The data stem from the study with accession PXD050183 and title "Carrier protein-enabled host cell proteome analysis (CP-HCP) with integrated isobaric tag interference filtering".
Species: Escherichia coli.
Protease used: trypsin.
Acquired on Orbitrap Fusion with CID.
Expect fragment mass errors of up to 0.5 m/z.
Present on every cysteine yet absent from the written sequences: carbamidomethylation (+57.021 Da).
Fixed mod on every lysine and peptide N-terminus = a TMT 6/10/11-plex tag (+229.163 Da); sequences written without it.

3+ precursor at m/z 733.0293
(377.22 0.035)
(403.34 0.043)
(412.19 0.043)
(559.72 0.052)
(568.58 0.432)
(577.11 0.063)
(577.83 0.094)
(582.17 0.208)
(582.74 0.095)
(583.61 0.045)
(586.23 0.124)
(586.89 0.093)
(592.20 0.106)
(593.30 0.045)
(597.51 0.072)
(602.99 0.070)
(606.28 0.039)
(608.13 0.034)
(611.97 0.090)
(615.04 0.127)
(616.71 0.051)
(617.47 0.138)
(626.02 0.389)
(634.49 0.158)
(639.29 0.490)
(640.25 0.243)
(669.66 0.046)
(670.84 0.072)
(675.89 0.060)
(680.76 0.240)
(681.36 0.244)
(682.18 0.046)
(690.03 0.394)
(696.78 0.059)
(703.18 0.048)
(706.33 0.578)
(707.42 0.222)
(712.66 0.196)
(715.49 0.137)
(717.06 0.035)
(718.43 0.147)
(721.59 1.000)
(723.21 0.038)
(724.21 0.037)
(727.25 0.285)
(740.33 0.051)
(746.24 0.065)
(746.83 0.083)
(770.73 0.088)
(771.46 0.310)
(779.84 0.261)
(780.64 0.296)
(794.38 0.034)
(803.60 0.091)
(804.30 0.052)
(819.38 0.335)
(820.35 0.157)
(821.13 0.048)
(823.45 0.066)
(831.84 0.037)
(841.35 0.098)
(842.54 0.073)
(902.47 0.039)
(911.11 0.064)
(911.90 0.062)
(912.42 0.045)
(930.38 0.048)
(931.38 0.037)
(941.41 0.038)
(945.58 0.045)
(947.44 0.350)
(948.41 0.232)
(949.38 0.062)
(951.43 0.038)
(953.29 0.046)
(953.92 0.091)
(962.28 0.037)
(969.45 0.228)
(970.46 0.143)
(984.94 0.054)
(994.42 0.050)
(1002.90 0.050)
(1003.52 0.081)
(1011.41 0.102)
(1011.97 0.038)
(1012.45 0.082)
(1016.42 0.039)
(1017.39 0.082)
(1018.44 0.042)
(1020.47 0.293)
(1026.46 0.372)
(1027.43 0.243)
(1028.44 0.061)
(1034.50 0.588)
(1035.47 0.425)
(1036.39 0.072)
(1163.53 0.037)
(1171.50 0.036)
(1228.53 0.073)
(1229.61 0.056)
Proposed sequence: FFDTTQGHSQINGCTVR
How sure: secure, 99%
Modified residues: only the fixed ones
Molecular formula: C91[13C]4H146N27[15N]O30S
Error: +3.4 ppm
Intensity explained: 54%
From protein: Tryptophanase (tnaA, Q8XB34)
Location: 135-151
Species: Escherichia coli
Precursor neutral mass: 2196.066 Da
Order not shown by the fragments: F2-D3, C14-V16
Marked peaks:
m/z 592.20: y5
m/z 706.33: y6
m/z 819.38: y7
m/z 947.44: y8
m/z 1034.50: y9
m/z 1171.50: y10
m/z 586.23: y10^2
m/z 1228.53: y11
m/z 615.04: y11^2
m/z 779.84: y14^2
m/z 377.22: b1
m/z 639.29: b3
m/z 740.33: b4
m/z 841.35: b5
m/z 969.45: b6
m/z 1026.46: b7
m/z 1163.53: b8
m/z 582.17: b8^2
m/z 626.02: b9^2
m/z 690.03: b10^2
m/z 746.83: b11^2
m/z 803.60: b12^2
m/z 831.84: b13^2
m/z 1011.97: b16^2
m/z 951.43: b6-H2O
m/z 680.76: b10-H2O^2
m/z 953.92: b15-NH3^2 or b15-H2O^2
m/z 727.25: parent-H2O^3
m/z 593.30: y5 iso1
m/z 640.25: b3 iso1
m/z 707.42: y6 iso1
m/z 820.35: y7 iso1
m/z 948.41: y8 iso1
m/z 970.46: b6 iso1
m/z 1027.43: b7 iso1
m/z 1035.47: y9 iso1
m/z 1229.61: y11 iso1